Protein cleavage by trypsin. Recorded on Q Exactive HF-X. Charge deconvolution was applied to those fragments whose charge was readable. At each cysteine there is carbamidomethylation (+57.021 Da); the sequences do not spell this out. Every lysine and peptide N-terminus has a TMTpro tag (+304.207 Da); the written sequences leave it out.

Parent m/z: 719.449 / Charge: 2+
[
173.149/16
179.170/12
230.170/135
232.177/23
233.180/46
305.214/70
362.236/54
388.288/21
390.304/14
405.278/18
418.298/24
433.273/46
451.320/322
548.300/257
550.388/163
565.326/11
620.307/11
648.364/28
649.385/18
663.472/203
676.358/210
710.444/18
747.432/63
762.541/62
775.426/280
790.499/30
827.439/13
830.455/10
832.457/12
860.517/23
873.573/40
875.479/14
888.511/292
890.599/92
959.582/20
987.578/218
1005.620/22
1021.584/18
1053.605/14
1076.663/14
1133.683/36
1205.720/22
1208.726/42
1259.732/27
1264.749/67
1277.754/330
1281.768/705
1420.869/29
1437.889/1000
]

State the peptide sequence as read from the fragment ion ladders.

Neutral precursor mass: 1436.883 Da, from m/z 719.449 at charge 2+.

Here is the y series, read from the C-terminus and starting from water plus a proton (19.018):
y1 451.320: +432.302 = K(+304.21)
y2 550.388: +99.068 = V
y3 663.472: +113.084 = L/I
y4 762.541: +99.069 = V
y5 890.599: +128.058 = Q
y6 1005.620: +115.021 = D
y7 1076.663: +71.043 = A
From the final y ion to the full peptide (MH+): 361.23 = G with the terminal +304.21

b series, N-terminal residue first, counted from a proton (1.007):
b1 362.236: +361.229 = G with the terminal +304.21
b2 433.273: +71.037 = A
b3 548.300: +115.027 = D
b4 676.358: +128.058 = Q
b5 775.426: +99.068 = V
b6 888.511: +113.085 = L/I
b7 987.578: +99.067 = V
Remainder from the last b ion to MH+ minus water: 432.30 = K(+304.21)

GADQVLVK is the matched peptide, and its calculated mass is 1436.885 Da. The ladders do not distinguish L from I.

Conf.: secure
Annotated peaks: y1 at 451.320, y2 at 550.388, y3 at 663.472, y4 at 762.541, y5 at 890.599, y6 at 1005.620, y7 at 1076.663, b1 at 362.236, b2 at 433.273, b3 at 548.300, b4 at 676.358, b5 at 775.426, b6 at 888.511, b7 at 987.578, y5-NH3 at 873.573, a2 at 405.278, a4 at 648.364, a5 at 747.432, a6 at 860.517, a7 at 959.582, parent-H2O(2+) at 710.444, parent at 1437.889, intact tag at 305.214